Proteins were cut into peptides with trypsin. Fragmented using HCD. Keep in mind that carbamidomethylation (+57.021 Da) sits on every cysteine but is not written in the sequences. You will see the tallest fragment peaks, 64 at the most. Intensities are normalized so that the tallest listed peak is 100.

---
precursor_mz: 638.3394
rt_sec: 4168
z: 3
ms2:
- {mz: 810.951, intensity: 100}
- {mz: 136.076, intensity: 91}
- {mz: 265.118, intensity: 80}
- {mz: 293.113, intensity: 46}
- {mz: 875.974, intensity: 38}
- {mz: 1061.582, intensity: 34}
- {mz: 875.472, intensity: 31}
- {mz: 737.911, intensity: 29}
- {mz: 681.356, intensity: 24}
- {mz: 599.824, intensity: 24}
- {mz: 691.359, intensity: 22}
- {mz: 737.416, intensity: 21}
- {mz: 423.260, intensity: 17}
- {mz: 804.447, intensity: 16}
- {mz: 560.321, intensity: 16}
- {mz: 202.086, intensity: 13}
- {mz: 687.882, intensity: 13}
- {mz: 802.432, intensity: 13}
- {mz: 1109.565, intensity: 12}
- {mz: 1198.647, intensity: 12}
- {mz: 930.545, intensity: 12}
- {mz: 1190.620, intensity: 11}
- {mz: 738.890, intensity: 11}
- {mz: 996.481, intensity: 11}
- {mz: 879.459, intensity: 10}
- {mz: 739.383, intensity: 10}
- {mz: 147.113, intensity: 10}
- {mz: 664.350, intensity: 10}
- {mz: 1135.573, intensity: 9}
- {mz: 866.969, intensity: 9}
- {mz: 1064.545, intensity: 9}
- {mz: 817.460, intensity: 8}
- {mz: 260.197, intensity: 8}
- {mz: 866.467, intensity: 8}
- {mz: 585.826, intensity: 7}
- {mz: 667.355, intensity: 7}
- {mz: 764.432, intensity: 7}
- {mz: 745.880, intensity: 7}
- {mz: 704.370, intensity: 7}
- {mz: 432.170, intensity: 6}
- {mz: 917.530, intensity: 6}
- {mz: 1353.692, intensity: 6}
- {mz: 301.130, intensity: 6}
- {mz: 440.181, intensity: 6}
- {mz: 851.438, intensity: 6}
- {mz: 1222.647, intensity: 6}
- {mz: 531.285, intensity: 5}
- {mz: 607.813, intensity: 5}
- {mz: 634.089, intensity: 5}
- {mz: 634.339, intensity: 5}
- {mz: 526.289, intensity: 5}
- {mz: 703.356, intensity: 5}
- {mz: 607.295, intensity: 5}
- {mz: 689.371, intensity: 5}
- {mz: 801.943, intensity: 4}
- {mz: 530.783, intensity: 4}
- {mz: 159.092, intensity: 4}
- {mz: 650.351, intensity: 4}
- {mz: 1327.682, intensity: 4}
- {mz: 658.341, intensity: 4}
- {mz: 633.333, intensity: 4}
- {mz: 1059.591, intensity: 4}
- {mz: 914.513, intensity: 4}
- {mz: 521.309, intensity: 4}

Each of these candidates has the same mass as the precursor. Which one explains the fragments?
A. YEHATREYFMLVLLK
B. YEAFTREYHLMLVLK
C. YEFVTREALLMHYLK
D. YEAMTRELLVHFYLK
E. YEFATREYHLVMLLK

C, which is YEFVTREALLMHYLK. Matched b and y ions stand at 5 for A, 5 for B, 18 for C, 7 for D and 7 for E.

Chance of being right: 99%
Ions assigned: 136.076: Imm-Y, 147.113: y_1, 260.197: y_2, 265.118: a_2, 293.113: b_2, 301.130: HY internal, 423.260: y_3, 432.170: MHY internal, 440.181: b_3, 560.321: y_4, 687.882: y_11++, 691.359: y_5, 737.416: y_12++, 737.911: y_12++ isotope, 745.880: b_12++, 801.943: y_13-H2O++, 802.432: y_13-NH3++, 804.447: y_6, 810.951: y_13++, 866.467: y_14-H2O++, 866.969: y_14-H2O++ isotope, 875.472: y_14++, 875.974: y_14++ isotope, 917.530: y_7, 996.481: b_8, 1109.565: b_9, 1222.647: b_10, 1353.692: b_11